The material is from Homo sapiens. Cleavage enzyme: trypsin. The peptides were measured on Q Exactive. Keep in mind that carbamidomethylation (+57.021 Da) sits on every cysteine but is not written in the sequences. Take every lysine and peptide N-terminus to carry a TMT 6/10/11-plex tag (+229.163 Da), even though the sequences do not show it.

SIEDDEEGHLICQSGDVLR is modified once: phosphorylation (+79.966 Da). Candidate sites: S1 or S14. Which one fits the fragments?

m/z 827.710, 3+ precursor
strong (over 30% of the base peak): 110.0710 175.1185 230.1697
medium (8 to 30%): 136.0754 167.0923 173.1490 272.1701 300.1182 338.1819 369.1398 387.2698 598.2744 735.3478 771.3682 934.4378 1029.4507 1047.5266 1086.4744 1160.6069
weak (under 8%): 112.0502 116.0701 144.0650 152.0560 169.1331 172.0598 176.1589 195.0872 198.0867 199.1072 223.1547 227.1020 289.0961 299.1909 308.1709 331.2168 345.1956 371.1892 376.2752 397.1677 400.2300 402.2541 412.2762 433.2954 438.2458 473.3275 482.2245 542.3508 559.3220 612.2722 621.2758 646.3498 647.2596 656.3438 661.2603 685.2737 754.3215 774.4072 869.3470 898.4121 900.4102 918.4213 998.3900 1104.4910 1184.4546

The site of modification is S1; the peptide is S(ph)IEDDEEGHLICQSGDVLR. S1 fits y_8 at 934.4378, y_9 at 1047.5266 and y_10 at 1160.6069; the alternative, S14, fails to.

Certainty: 99%
Ion assignments:
* 110.0710 = imm(H)
* 175.1185 = y_1
* 230.1697 = intact tag
* 934.4378 = y_8
* 1047.5266 = y_9
* 1086.4744 = b_8-H3PO4
* 387.2698 = y_3
* 167.0923 = internal-GH-CO
* 1160.6069 = y_10
* 1029.4507 = b_7-H3PO4
* 771.3682 = b_5-H3PO4
* 1184.4546 = b_8
* 869.3470 = b_5
* 900.4102 = b_6-H3PO4
* 195.0872 = internal-GH
* 774.4072 = y_7
* 397.1677 = b_1
* 661.2603 = b_9++
* 656.3438 = b_4-H3PO4
* 412.2762 = b_2-H3PO4
* 612.2722 = b_9-H3PO4++
* 646.3498 = y_6
* 559.3220 = y_5
* 998.3900 = b_6
* 308.1709 = internal-GHL
* 754.3215 = b_4
* 289.0961 = internal-CQ